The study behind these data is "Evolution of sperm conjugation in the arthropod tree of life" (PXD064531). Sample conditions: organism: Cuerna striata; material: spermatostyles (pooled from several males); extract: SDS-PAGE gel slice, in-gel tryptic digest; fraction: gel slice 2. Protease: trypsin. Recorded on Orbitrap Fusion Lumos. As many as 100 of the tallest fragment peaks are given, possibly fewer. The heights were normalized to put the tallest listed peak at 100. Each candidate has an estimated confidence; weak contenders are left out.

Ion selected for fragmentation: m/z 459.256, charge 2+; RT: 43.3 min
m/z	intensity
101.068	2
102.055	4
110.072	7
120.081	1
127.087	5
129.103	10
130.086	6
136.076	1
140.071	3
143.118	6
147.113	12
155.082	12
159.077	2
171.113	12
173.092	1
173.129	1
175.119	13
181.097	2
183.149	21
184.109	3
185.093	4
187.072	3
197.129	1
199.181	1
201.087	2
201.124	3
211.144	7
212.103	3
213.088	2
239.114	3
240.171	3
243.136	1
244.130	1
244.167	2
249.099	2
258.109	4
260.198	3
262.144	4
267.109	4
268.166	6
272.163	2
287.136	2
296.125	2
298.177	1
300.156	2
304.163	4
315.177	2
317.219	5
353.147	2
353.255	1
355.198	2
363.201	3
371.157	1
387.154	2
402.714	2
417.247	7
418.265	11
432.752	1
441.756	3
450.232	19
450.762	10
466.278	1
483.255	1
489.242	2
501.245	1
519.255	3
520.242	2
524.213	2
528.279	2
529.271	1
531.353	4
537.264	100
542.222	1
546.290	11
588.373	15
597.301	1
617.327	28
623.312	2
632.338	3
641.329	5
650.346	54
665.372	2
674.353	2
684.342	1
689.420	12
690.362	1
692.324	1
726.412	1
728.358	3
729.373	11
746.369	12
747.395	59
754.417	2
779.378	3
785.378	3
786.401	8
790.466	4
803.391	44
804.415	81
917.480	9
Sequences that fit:
* IGPLSSTSR	very high
Modifications: none; Molecular formula: C38H68N12O14; Theoretical neutral mass: 916.4978 Da; Bond coverage: 7 of 8; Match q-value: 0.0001; Measured neutral mass: 916.497 Da; Order not shown by the fragments: T7-S8
Explained peaks:
GP-CO internal: 127.087
a2: 143.118
GP internal: 155.082
b2: 171.113
LS-CO internal: 173.129
y1: 175.119
PL-CO internal: 183.149
LS internal: 201.124
PL internal: 211.144
a3: 240.171
b3: 268.166
PLS internal: 298.177
GPLS internal: 355.198
y3: 363.201
y8^2: 402.714
y4: 450.232
y5-H2O: 519.255
y5-NH3: 520.242
y5: 537.264
y6-H2O: 632.338
y6: 650.346
y7: 747.395
y8-H2O: 786.401
y8: 804.415
Looks chimeric with: QTTGLTGLK (2+, m/z 459.77): y1 147.113, y2 260.198, y3 317.219, y4 418.265, y5 531.353, y6 588.373, y7 689.420, y8 790.466